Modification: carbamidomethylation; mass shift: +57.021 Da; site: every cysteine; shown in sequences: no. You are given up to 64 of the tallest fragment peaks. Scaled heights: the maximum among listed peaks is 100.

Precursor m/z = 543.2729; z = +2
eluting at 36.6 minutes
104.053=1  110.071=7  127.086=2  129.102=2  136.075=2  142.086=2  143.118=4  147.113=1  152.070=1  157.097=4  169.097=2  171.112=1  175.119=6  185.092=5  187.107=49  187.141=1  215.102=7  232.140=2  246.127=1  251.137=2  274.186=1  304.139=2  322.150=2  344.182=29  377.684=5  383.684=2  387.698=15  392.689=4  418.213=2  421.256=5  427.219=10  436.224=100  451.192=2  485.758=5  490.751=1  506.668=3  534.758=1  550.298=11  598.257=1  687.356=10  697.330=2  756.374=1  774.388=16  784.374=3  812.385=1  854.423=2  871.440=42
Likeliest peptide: DVPSHEFVR
Chance of being right: 99%
Elemental formula: C48H72N14O15; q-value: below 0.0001; Measured neutral mass: 1084.531 Da; Stretches of unproven order: none
Annotation: y1 at 175.119; y2 at 274.186; y3 at 421.256; y4 at 550.298; y5 at 687.356; y5(2+) at 344.182; y6 at 774.388; y6(2+) at 387.698; y7 at 871.440; y7(2+) at 436.224; y8(2+) at 485.758; b2 at 215.102; y6-H2O at 756.374; y7-H2O(2+) at 427.219; a2 at 187.107; prec-NH3(2+) at 534.758; internal PS-CO at 157.097; internal PS at 185.092; internal PSH-H2O at 304.139; internal PSH at 322.150; internal PSHE at 451.192; internal PSHEF at 598.257; internal PSHEFV at 697.330; immonium H at 110.071

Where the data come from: Sampled organism(s): Marchantia polymorpha. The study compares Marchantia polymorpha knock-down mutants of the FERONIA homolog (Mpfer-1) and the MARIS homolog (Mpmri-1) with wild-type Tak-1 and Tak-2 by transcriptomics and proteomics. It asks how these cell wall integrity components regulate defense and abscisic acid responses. Sample conditions: run type: fraction series; material: thallus with rhizoids; pooled conditions: Tak-1, Tak-2, Mpfer-1, Mpmri-1; extract: strong cation exchange fractionation; fraction: SCX fraction 8. Peptides were generated by digestion with trypsin. The fragmentation method was HCD, and the measurements were made on Q Exactive Plus.